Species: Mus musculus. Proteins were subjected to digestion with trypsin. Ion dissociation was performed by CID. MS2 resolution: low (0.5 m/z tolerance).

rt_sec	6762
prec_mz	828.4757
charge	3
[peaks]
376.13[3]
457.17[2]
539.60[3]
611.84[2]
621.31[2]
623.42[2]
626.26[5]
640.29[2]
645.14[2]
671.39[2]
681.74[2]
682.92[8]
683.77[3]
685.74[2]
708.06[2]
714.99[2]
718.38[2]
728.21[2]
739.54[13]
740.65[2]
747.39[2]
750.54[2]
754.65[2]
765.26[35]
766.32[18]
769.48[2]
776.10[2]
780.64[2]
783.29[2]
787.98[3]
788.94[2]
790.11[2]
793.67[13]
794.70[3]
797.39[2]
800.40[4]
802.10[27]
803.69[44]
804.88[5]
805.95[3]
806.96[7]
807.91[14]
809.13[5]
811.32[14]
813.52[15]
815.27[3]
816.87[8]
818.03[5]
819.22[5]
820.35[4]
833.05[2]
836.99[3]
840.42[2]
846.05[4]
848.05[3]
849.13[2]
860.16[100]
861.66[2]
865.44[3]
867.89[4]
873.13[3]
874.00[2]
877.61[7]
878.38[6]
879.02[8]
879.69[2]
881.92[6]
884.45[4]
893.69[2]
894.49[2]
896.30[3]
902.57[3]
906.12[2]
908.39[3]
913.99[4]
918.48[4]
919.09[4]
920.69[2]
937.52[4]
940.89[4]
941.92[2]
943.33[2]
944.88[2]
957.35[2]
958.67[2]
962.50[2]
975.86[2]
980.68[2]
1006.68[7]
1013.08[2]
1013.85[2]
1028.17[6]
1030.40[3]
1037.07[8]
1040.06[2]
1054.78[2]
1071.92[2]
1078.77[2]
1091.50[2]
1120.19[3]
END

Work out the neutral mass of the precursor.
M = (m/z − 1.00728) × 3 = 2482.405 Da.

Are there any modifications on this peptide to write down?
Yes, modified as follows: a TMT 6/10/11-plex tag on the N-terminus and a TMT 6/10/11-plex tag on K18.

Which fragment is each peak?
[(376.13, "y1"), (765.26, "y4"), (811.32, "b6"), (739.54, "b12 2+"), (803.69, "b13 2+"), (860.16, "b14 2+"), (766.32, "y4 iso1")]

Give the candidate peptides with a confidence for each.
(+229.16)-NMGAHAVVLELLQIPYEK(+229.16), probability 0.99

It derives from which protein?
Inositol 1,4,5-trisphosphate-gated calcium channel ITPR1 (Itpr1, P11881), residues 1207 to 1224.

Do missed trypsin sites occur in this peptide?
No.

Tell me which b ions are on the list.
b6, b12, b13 and b14.

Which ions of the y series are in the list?
y1 and y4.